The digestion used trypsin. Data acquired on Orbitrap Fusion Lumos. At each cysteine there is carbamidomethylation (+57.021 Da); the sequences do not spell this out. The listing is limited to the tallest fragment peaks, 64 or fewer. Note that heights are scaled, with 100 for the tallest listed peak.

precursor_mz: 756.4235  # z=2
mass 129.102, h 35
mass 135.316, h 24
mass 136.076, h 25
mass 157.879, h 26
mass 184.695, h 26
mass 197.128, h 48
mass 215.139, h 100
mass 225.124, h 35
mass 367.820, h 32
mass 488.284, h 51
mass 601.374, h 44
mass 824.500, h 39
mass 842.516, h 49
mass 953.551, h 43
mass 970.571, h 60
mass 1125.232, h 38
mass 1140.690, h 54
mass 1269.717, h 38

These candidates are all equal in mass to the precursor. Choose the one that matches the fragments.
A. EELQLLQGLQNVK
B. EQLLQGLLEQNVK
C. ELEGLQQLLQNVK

C, sequence ELEGLQQLLQNVK.

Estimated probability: 99%
Ions assigned:
129.102,y1-H2O
215.139,a2
225.124,b2-H2O
488.284,y4
601.374,y5
842.516,y7
953.551,y8-NH3
970.571,y8
1140.690,y10
1269.717,y11